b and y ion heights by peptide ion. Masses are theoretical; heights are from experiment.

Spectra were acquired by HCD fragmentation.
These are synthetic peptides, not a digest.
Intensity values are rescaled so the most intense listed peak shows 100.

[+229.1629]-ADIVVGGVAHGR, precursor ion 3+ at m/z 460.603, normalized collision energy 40
416.234; I=100 (b2)
529.318; I=74 (b3)
653.348; I=39 (y7)
628.387; I=37 (b4)
175.119; I=28 (y1)
440.236; I=21 (y4)
752.416; I=12 (y8)
369.199; I=11 (y3)
232.140; I=9 (y2)
596.326; I=8 (y6)
185.103; I=6 (y3(2+))
220.622; I=5 (y4(2+))
301.207; I=4 (b1)
327.178; I=4 (y7(2+))
539.305; I=3 (y5)
841.498; I=3 (b7)
298.667; I=2 (y6(2+))
727.455; I=2 (b5)
270.156; I=1 (y5(2+))
784.477; I=1 (b6)

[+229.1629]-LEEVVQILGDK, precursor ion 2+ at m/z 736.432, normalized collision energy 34
319.161; I=100 (y3)
927.535; I=94 (b6)
700.408; I=82 (b4)
432.245; I=75 (y4)
799.476; I=65 (b5)
262.140; I=40 (y2)
147.113; I=37 (y1)
1040.619; I=37 (b7)
601.339; I=33 (b3)
343.254; I=25 (b1)
545.329; I=23 (y5)
1153.703; I=14 (b8)
472.297; I=12 (b2)
673.388; I=10 (y6)
1325.751; I=8 (b10)
772.456; I=5 (y7)
1210.724; I=4 (b9)
871.525; I=3 (y8)
1129.610; I=3 (y10)
1000.567; I=2 (y9)

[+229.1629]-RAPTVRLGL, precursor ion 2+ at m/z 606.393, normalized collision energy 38
826.515; I=100 (y8)
455.793; I=95 (b6(2+))
386.271; I=84 (b1)
755.477; I=63 (y7)
540.846; I=32 (b8(2+))
189.123; I=26 (y2)
457.308; I=16 (b2)
512.335; I=16 (b7(2+))
132.102; I=11 (y1)
302.207; I=11 (y3)
328.208; I=11 (b4(2+))
377.742; I=11 (b5(2+))
458.309; I=11 (y4)
557.377; I=11 (y5)
754.477; I=11 (b5)
378.242; I=5 (y7(2+))
655.409; I=5 (b4)

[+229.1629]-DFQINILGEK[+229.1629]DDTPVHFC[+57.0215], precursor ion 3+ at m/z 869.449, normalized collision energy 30
1072.586; I=100 (b15(2+))
924.001; I=77 (b12(2+))
463.176; I=59 (y3)
974.525; I=46 (b13(2+))
326.117; I=33 (y2)
866.488; I=25 (b11(2+))
760.345; I=17 (y6)
847.451; I=17 (b5)
659.297; I=16 (y5)
960.535; I=15 (b6)
620.324; I=13 (b3)
1141.115; I=12 (b16(2+))
179.048; I=11 (y1)
345.197; I=11 (b1)
733.408; I=9 (b4)
1023.051; I=9 (b14(2+))
808.974; I=8 (b10(2+))
492.266; I=5 (b2)
674.332; I=5 (y9(2+))
767.364; I=4 (y11(2+))
875.372; I=4 (y7)
823.906; I=3 (y12(2+))
1131.575; I=3 (y17(2+))
1533.720; I=3 (y11)
562.244; I=2 (y4)
880.448; I=2 (y13(2+))
937.469; I=2 (y14(2+))
1259.683; I=2 (b9)
738.853; I=1 (y10(2+))
990.399; I=1 (y8)
994.011; I=1 (y15(2+))
1130.641; I=1 (b8)

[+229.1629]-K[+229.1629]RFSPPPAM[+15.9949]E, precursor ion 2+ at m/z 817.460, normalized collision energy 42
586.371; I=100 (b6(2+))
634.898; I=49 (b7(2+))
670.416; I=41 (b8(2+))
537.845; I=20 (b5(2+))
587.428; I=20 (b1)
560.238; I=15 (y5)
977.630; I=11 (b4)
295.096; I=10 (y2)
743.529; I=10 (b2)
657.291; I=8 (y6)
148.060; I=7 (y1)
463.186; I=6 (y4)
890.598; I=6 (b3)

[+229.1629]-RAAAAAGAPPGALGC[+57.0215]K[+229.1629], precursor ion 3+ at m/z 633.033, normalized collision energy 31
514.792; I=100 (y8(2+))
869.515; I=56 (b8)
435.261; I=29 (b8(2+))
931.523; I=27 (y7)
593.328; I=20 (y3)
483.788; I=16 (b9(2+))
596.343; I=13 (b12(2+))
466.265; I=11 (y7(2+))
706.412; I=9 (y4)
1028.576; I=8 (y8)
560.825; I=7 (b11(2+))
652.885; I=7 (b13(2+))
834.471; I=7 (y6)
798.478; I=6 (b7)
399.743; I=5 (b7(2+))
376.276; I=4 (y1)
536.306; I=4 (y2)
777.449; I=4 (y5)
353.710; I=2 (y4(2+))
681.396; I=2 (b14(2+))
1191.680; I=2 (b12)
371.232; I=1 (b6(2+))
578.821; I=1 (y10(2+))
741.457; I=1 (b6)

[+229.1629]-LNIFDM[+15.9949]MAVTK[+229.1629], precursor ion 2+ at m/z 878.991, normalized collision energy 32
376.276; I=100 (y1)
832.477; I=100 (b5)
343.254; I=78 (b1)
477.323; I=78 (y2)
457.297; I=67 (b2)
570.381; I=56 (b3)
576.392; I=33 (y3)
647.429; I=33 (y4)
925.505; I=33 (y6)
717.450; I=22 (b4)
778.469; I=22 (y5)
1187.600; I=22 (y8)
1181.590; I=11 (b8)
1280.658; I=11 (b9)
1414.727; I=11 (y10)

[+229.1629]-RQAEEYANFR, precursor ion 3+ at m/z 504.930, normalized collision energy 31
596.301; I=100 (b8(2+))
670.331; I=77 (y5)
422.230; I=69 (b5(2+))
175.119; I=54 (y1)
507.267; I=48 (y4)
357.708; I=47 (b4(2+))
539.280; I=46 (b7(2+))
799.373; I=38 (y6)
503.761; I=37 (b6(2+))
436.230; I=27 (y3)
669.836; I=27 (b9(2+))
193.639; I=17 (b1(2+))
257.669; I=16 (b2(2+))
322.187; I=12 (y2)
293.187; I=10 (b3(2+))
928.416; I=10 (y7)
999.453; I=9 (y8)
386.271; I=8 (b1)
335.669; I=7 (y5(2+))
1191.596; I=6 (b8)
843.452; I=4 (b5)
1127.512; I=4 (y9)
1077.553; I=3 (b7)
254.137; I=2 (y4(2+))
714.410; I=2 (b4)
585.367; I=1 (b3)

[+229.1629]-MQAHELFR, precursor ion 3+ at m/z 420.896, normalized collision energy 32
564.314; I=100 (y4)
489.269; I=87 (b2)
560.306; I=86 (b3)
435.271; I=54 (y3)
361.211; I=35 (b1)
175.119; I=34 (y1)
351.190; I=29 (y5(2+))
349.186; I=26 (b4(2+))
413.708; I=26 (b5(2+))
701.373; I=25 (y5)
322.187; I=17 (y2)
772.410; I=7 (y6)
470.250; I=5 (b6(2+))
697.365; I=3 (b4)
900.469; I=3 (y7)
386.709; I=2 (y6(2+))
450.738; I=1 (y7(2+))
826.408; I=1 (b5)

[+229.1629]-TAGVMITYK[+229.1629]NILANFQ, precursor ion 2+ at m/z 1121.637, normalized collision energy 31
975.068; I=100 (b14(2+))
882.528; I=98 (b12(2+))
918.047; I=69 (b13(2+))
1048.603; I=61 (b15(2+))
825.986; I=57 (b11(2+))
769.444; I=48 (b10(2+))
558.345; I=25 (b4)
689.385; I=22 (b5)
712.423; I=20 (b9(2+))
802.469; I=20 (b6)
459.276; I=18 (b3)
331.218; I=13 (b1)
903.517; I=13 (b7)
402.255; I=12 (b2)
1339.757; I=10 (y9)
1440.805; I=10 (y10)
1176.694; I=9 (y8)
294.145; I=7 (y2)
1423.838; I=6 (b9)
1537.881; I=6 (b10)
592.309; I=5 (y5)
1066.580; I=5 (b8)
1650.965; I=5 (b11)
147.076; I=4 (y1)

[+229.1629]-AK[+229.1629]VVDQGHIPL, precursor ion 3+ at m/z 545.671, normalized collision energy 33
647.388; I=100 (b8(2+))
229.155; I=95 (y2)
578.858; I=45 (b7(2+))
486.318; I=17 (b5(2+))
703.930; I=17 (b9(2+))
550.347; I=6 (b6(2+))
342.239; I=3 (y3)
1156.709; I=3 (b7)
428.805; I=2 (b4(2+))
971.629; I=1 (b5)

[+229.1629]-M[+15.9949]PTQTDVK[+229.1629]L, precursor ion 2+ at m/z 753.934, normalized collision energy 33
377.206; I=100 (b1)
1130.662; I=81 (y8)
588.428; I=65 (y3)
688.386; I=25 (b8(2+))
489.360; I=23 (y2)
919.439; I=18 (b6)
804.503; I=13 (y5)
565.835; I=11 (y8(2+))
932.561; I=11 (y6)
575.306; I=3 (b3)
1018.508; I=3 (b7)
1033.609; I=3 (y7)
474.258; I=1 (b2)

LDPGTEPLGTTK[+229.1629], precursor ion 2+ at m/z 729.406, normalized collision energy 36
845.529; I=100 (y6)
635.393; I=37 (y4)
615.351; I=21 (y10(2+))
477.323; I=15 (y2)
423.268; I=14 (y6(2+))
748.477; I=13 (y5)
376.276; I=12 (y1)
578.371; I=12 (y3)
613.283; I=6 (b6)
974.572; I=6 (y7)
1075.620; I=4 (y8)
1132.641; I=3 (y9)
1229.694; I=1 (y10)

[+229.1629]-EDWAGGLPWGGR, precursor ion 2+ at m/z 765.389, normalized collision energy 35
474.240; I=100 (b2)
1056.537; I=78 (y10)
958.483; I=60 (b7)
845.399; I=52 (b6)
572.294; I=32 (y5)
870.458; I=27 (y9)
799.421; I=26 (y8)
359.213; I=24 (b1)
1171.564; I=24 (y11)
175.119; I=17 (y1)
660.319; I=17 (b3)
731.356; I=15 (b4)
1055.536; I=11 (b8)
742.399; I=9 (y7)
289.162; I=8 (y3)
475.241; I=8 (y4)
788.378; I=7 (b5)
685.378; I=5 (y6)
1241.615; I=5 (b9)
232.140; I=4 (y2)
1355.658; I=4 (b11)
1298.637; I=3 (b10)